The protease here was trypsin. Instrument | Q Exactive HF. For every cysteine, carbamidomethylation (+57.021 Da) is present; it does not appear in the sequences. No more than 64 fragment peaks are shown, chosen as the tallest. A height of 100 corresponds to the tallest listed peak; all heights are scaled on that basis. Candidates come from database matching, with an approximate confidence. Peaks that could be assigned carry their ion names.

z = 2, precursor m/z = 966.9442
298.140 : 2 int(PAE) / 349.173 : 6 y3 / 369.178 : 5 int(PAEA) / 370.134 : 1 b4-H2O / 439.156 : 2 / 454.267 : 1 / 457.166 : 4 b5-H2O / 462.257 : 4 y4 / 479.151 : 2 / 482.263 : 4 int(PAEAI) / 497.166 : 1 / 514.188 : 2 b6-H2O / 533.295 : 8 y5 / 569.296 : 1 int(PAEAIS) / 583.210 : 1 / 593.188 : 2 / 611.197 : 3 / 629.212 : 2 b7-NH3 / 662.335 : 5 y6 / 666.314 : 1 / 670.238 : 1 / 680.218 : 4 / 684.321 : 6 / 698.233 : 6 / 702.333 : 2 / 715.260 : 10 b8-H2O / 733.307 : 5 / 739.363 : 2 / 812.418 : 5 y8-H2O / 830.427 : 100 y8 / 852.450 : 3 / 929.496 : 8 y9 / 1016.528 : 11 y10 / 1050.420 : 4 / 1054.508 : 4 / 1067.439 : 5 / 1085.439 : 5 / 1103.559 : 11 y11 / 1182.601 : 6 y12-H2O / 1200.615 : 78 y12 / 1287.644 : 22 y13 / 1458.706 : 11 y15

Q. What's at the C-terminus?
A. Lysine, i.e. K.

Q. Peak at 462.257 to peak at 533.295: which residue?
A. The peaks are 71.038 apart, matching alanine (A) with residue mass 71.037.

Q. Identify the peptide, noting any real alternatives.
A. EGSNSGNSPSSVPAEAISDK, probability 0.99

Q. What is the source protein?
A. Lysine decarboxylase family protein (TGRH88_041240, A0A7J6JZT0, Toxoplasma gondii), residues 28 to 47.